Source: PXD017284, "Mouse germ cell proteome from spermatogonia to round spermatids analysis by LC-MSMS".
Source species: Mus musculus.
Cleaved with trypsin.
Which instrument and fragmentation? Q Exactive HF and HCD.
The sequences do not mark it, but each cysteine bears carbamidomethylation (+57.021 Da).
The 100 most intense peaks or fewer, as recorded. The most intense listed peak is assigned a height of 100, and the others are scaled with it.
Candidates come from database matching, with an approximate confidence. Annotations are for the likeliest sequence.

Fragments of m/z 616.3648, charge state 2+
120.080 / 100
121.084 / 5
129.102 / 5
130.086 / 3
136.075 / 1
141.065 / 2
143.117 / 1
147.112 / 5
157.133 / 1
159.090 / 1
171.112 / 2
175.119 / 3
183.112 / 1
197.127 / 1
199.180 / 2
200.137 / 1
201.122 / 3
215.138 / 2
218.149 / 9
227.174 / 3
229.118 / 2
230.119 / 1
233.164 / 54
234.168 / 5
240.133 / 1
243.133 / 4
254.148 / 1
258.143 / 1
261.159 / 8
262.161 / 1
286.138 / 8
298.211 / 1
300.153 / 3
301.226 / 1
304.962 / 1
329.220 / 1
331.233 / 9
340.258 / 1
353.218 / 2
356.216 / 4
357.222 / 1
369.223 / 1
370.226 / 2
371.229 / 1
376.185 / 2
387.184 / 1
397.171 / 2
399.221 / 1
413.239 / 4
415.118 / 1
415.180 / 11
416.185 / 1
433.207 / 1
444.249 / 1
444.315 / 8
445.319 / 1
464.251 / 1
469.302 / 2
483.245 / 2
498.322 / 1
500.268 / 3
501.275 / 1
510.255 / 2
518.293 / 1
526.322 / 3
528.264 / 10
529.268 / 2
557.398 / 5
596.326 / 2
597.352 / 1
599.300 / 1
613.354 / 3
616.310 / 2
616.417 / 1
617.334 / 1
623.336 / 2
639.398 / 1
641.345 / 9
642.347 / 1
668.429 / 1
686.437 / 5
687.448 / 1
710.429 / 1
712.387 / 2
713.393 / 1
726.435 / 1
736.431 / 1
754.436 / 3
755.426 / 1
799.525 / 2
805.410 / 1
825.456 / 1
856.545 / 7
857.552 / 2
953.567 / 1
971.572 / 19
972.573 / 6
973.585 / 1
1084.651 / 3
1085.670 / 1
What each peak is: y1 (147.112), y2 (218.149), y3 (331.233), y4 (444.315), y5 (557.398), y6 (686.437), y7 (799.525), y8 (856.545), y9 (971.572), y10 (1084.651), b2 (261.159), b3 (376.185), b4 (433.207), y1-H2O (129.102), y1-NH3 (130.086), y2-H2O (200.137), y2-NH3 (201.122), y6-H2O (668.429), y9-H2O (953.567), a2 (233.164), internal GL-CO (143.117), internal GL (171.112), internal IL-CO (199.180), internal LE-CO (215.138), internal IL (227.174), internal LN(deam) (229.118), internal LE (243.133), internal LN(deam)G (286.138), internal LLA (298.211), internal GLE (300.153), internal ILL (340.258), internal LEI (356.216), internal LN(deam)GL (399.221), internal GLEI (413.239), internal N(deam)GLE (415.180), internal LEIL (469.302), immonium F (120.080), immonium F 13C (121.084), internal LN(deam) 13C (230.119), a2 13C (234.168), b2 13C (262.161), internal LEI 13C (357.222), internal N(deam)GLE 13C (416.185), y4 13C (445.319), y8 13C (857.552), y9 13C (972.573)
Ranked matches:
1) FLN(deam)GLEILLAK (99%)
Mods: deamidation on N3 | Molecular formula: C59H98N12O16 | Monoisotopic mass: 1230.7224 Da | Intensity explained: 80% | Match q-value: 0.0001 | Species: Mus musculus | Precursor neutral mass: 1230.715 Da | Stretches of unproven order: none